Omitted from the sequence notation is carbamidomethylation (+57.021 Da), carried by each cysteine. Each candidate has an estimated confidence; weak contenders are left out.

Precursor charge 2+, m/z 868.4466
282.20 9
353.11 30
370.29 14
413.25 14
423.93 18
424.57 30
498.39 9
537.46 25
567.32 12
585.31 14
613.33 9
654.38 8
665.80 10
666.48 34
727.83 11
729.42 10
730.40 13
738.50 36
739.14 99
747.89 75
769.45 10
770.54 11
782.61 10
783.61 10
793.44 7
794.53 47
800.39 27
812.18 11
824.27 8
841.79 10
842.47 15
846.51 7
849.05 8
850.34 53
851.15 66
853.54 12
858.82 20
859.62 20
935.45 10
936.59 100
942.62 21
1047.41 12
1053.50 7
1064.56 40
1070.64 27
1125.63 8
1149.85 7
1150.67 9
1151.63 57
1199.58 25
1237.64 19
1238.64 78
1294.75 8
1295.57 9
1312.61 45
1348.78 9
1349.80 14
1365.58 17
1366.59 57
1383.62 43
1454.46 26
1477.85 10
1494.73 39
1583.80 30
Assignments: 282.20 is y2+; 353.11 is y3+; 370.29 is b3+; 498.39 is b4+; 537.46 is y5+; 567.32 is b5-H2O+; 585.31 is b5+; 654.38 is b6-H2O+; 666.48 is y6+; 747.89 is y14++; 794.53 is y7+; 800.39 is b7+; 812.18 is y15++; 853.54 is b8-H2O+; 936.59 is y9+; 942.62 is b9+; 1053.50 is b10-NH3+; 1064.56 is y10+; 1070.64 is b10+; 1151.63 is y11+; 1199.58 is b11+; 1238.64 is y12+; 1294.75 is b12-H2O+; 1295.57 is b12-NH3+; 1312.61 is b12+; 1348.78 is y13-H2O+; 1365.58 is b13-H2O+; 1366.59 is y13+; 1383.62 is b13+; 1494.73 is y14+; 1583.80 is b15+
Best hit: LQQQSSQAAQELAAEK[+6.0201] - almost certain, 99%
Formula: C65[13C]6H120N22O28; Theoretical neutral mass: 1734.8844 Da; Error: -3.3 ppm; Matched intensity: 60%; Cleavages seen: 14 of 15; Source protein: Early endosome antigen 1 (Eea1, Q8BL66); Residues: 996-1011; Precursor neutral mass: 1734.879 Da

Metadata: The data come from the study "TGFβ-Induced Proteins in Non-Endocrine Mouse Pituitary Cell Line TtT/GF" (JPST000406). The sample analysed here came from Mus musculus. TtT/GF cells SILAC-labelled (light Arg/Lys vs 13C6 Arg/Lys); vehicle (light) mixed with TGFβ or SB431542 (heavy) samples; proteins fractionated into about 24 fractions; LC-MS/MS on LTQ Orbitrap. Proteins were digested with trypsin. Measurements were performed with LTQ Orbitrap as the instrument. Fragments were measured at unit resolution, so match them within 0.5 m/z.